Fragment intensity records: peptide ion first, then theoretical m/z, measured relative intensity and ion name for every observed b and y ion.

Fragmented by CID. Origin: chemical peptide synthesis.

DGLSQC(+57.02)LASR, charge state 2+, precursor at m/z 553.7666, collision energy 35
821.393, 100.0 = y7 | 606.303, 45.0 = y5 | 734.361, 38.0 = y6 | 333.188, 33.0 = y3 | 262.151, 31.0 = y2
286.140, 21.0 = b3 | 845.382, 20.0 = b8 | 373.172, 17.0 = b4 | 446.272, 16.0 = y4 | 467.742, 16.0 = y8(2+)
774.345, 16.0 = b7 | 411.200, 14.0 = y7(2+) | 501.230, 11.0 = b5 | 932.414, 6.0 = b9 | 175.119, 5.0 = y1
496.253, 5.0 = y9(2+) | 661.261, 5.0 = b6 | 367.684, 3.0 = y6(2+) | 173.056, 2.0 = b2

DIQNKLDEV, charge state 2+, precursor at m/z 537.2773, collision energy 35
478.738, 100.0 = b8(2+) | 956.468, 50.0 = b8 | 827.426, 40.0 = b7 | 845.436, 36.0 = y7 | 229.118, 34.0 = b2
423.222, 34.0 = y7(2+) | 717.378, 28.0 = y6 | 414.217, 22.0 = b7(2+) | 712.399, 22.0 = b6 | 471.220, 12.0 = b4
599.315, 12.0 = b5 | 357.177, 11.0 = b3 | 362.156, 10.0 = y3 | 475.240, 9.0 = y4 | 247.129, 8.0 = y2
479.764, 5.0 = y8(2+) | 603.335, 5.0 = y5

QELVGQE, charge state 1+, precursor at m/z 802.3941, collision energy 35
655.341, 100.0 = b6 | 545.293, 79.1 = y5 | 470.261, 69.2 = b4 | 432.209, 50.5 = y4 | 527.282, 39.6 = b5
371.193, 34.1 = b3 | 333.140, 31.9 = y3 | 258.108, 15.4 = b2 | 276.119, 9.9 = y2 | 674.336, 3.3 = y6

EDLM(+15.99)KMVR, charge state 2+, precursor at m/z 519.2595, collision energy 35
397.225, 100.0 = y6(2+) | 405.228, 35.7 = y3 | 454.738, 35.7 = y7(2+) | 533.323, 35.7 = y4 | 680.358, 21.4 = y5
175.119, 14.3 = y1 | 274.187, 14.3 = y2 | 340.683, 14.3 = y5(2+) | 505.196, 14.3 = b4 | 863.400, 14.3 = b7

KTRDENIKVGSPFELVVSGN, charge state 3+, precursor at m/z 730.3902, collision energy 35
957.028, 100.0 = b17(2+) | 907.494, 70.0 = b16(2+) | 857.448, 39.0 = b7 | 1029.055, 20.0 = b19(2+) | 1000.544, 16.0 = b18(2+)
801.418, 12.0 = b14(2+) | 614.836, 10.0 = b11(2+) | 376.183, 7.0 = y4 | 493.275, 6.0 = b8(2+) | 277.114, 5.0 = y3
542.809, 5.0 = b9(2+) | 1031.034, 5.0 = y19(2+) | 571.320, 4.0 = b10(2+) | 475.251, 3.0 = y5 | 501.278, 3.0 = b4
736.896, 3.0 = b13(2+) | 844.946, 3.0 = y16(2+) | 961.499, 3.0 = y9 | 980.510, 3.0 = y18(2+) | 429.227, 2.0 = b7(2+)
588.335, 2.0 = y6 | 630.321, 2.0 = b5 | 663.362, 2.0 = b12(2+) | 717.378, 1.0 = y7 | 744.363, 1.0 = b6
864.446, 1.0 = y8 | 902.460, 1.0 = y17(2+) | 1204.621, 1.0 = y12

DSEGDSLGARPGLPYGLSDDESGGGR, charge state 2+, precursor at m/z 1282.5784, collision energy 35
1031.003, 100.0 = y21(2+) | 1225.065, 95.0 = y25(2+) | 1117.028, 20.0 = y23(2+) | 677.285, 17.0 = y7 | 562.258, 16.0 = y6
1887.872, 15.0 = b19 | 1576.724, 14.0 = y16 | 1309.566, 8.0 = y13 | 988.433, 6.0 = b10 | 433.215, 4.0 = y5
1772.845, 4.0 = b18 | 930.945, 3.0 = y19(2+) | 1049.449, 3.0 = y11 | 1255.591, 3.0 = b13 | 902.435, 2.0 = y18(2+)
987.487, 2.0 = y20(2+) | 1181.549, 2.0 = y24(2+) | 1515.707, 2.0 = b15 | 879.344, 1.0 = y9 | 1088.517, 1.0 = y22(2+)
1422.650, 1.0 = y14

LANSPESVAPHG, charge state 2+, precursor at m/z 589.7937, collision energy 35
793.384, 100.0 = y8 | 381.188, 38.0 = y4 | 497.733, 36.0 = y10(2+) | 386.203, 26.0 = b4 | 397.196, 20.0 = y8(2+)
798.399, 20.0 = b8 | 880.416, 19.0 = y9 | 994.459, 18.0 = y10 | 552.278, 17.0 = b11(2+) | 480.257, 16.0 = y5
213.098, 15.0 = y2 | 567.289, 15.0 = y6 | 310.151, 11.0 = y3 | 869.436, 9.0 = b9 | 533.252, 8.0 = y11(2+)
299.171, 6.0 = b3 | 185.128, 5.0 = b2 | 440.712, 4.0 = y9(2+) | 696.331, 4.0 = y7 | 348.669, 3.0 = y7(2+)
483.256, 3.0 = b5 | 612.299, 3.0 = b6 | 1065.496, 3.0 = y11 | 284.148, 2.0 = y6(2+) | 699.331, 2.0 = b7

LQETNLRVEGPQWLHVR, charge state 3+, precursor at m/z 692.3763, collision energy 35
917.490, 100.0 = y15(2+) | 852.968, 23.0 = y14(2+) | 683.360, 17.0 = b12(2+) | 496.775, 9.0 = y8(2+) | 242.150, 7.0 = b2
710.410, 6.0 = y5 | 802.444, 6.0 = y13(2+) | 981.519, 6.0 = y16(2+) | 468.264, 5.0 = y7(2+) | 524.330, 5.0 = y4
745.423, 5.0 = y12(2+) | 951.005, 5.0 = b16(2+) | 992.542, 5.0 = y8 | 411.246, 4.0 = y3 | 901.471, 4.0 = b15(2+)
1083.579, 4.0 = b9 | 561.296, 3.0 = y9(2+) | 610.830, 3.0 = y10(2+) | 619.330, 3.0 = b11(2+) | 371.193, 2.0 = b3
542.293, 2.0 = b9(2+) | 570.804, 2.0 = b10(2+) | 586.283, 2.0 = b5 | 776.399, 2.0 = b13(2+) | 832.941, 2.0 = b14(2+)
855.468, 2.0 = b7 | 935.521, 2.0 = y7 | 1140.601, 2.0 = b10 | 838.468, 1.0 = y6 | 1121.585, 1.0 = y9
1237.654, 1.0 = b11

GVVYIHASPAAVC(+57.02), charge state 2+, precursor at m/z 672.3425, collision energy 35
1165.636, 100.0 = b12 | 1066.568, 63.0 = b11 | 827.441, 59.0 = b8 | 517.244, 55.0 = y5 | 583.322, 34.0 = b12(2+)
533.788, 29.0 = b11(2+) | 278.117, 25.0 = y2 | 995.531, 18.0 = b10 | 594.298, 9.0 = y11(2+) | 1088.519, 7.0 = y10
349.154, 6.0 = y3 | 812.372, 6.0 = y8 | 925.456, 5.0 = y9 | 532.313, 4.0 = b5 | 604.276, 4.0 = y6
643.832, 4.0 = y12(2+) | 740.409, 4.0 = b7 | 544.763, 3.0 = y10(2+) | 256.166, 2.0 = b3 | 419.229, 2.0 = b4
924.494, 2.0 = b9 | 1187.588, 2.0 = y11 | 420.191, 1.0 = y4

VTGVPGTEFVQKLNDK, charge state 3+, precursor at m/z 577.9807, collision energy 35
688.364, 100.0 = y12(2+) | 766.409, 76.0 = y14(2+) | 816.933, 15.0 = y15(2+) | 357.213, 10.0 = b4 | 201.123, 5.0 = b2
258.145, 3.0 = b3 | 737.899, 2.0 = y13(2+)